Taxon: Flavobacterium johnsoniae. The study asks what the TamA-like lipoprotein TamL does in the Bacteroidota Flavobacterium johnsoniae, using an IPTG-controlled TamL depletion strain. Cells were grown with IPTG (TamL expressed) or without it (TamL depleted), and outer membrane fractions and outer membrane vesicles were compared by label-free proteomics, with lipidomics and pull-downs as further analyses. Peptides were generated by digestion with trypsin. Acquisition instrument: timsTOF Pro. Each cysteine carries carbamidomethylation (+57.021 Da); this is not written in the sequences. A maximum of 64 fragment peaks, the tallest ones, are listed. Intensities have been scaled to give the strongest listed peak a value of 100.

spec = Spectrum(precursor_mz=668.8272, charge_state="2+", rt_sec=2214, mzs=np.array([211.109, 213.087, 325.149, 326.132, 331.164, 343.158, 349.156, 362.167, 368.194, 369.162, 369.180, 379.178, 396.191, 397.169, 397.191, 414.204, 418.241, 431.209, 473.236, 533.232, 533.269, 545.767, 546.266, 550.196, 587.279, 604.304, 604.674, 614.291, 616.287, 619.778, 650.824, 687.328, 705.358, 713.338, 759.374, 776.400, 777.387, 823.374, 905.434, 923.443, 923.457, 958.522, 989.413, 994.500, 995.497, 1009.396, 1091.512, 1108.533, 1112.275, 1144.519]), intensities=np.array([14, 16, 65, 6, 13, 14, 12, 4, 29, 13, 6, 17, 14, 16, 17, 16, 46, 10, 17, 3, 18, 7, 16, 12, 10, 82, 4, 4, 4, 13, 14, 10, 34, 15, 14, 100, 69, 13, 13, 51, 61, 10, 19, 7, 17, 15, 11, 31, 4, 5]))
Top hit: EVNAFATADGSVR [99%]
Elemental formula: C56H89N17O21 | Theoretical neutral mass: 1335.6419 Da | Intensity explained: 59% | Backbone bonds with an ion: 8 of 12 | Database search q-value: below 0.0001 | Order not fixed by the main ion series: E1-V2, G10-R13
Fragment matches: 776.40 y8 | 604.30 y6 | 325.15 b3-H2O | 923.46 y9 | 418.24 y4 | 705.36 y7 | 1108.53 y11 | 533.27 y5 | 397.17 b4-NH3 | 414.20 b4 | 546.27 y11-NH3(2+) | 343.16 b3 | 759.37 y8-NH3 | 396.19 b4-H2O | 211.11 b2-H2O | 905.43 y9-H2O | 1091.51 y11-NH3 | 587.28 y6-NH3 | 545.77 y11-H2O(2+) | 994.50 y10 | 326.13 b3-NH3 | 1144.52 b12-H2O | 614.29 b6-H2O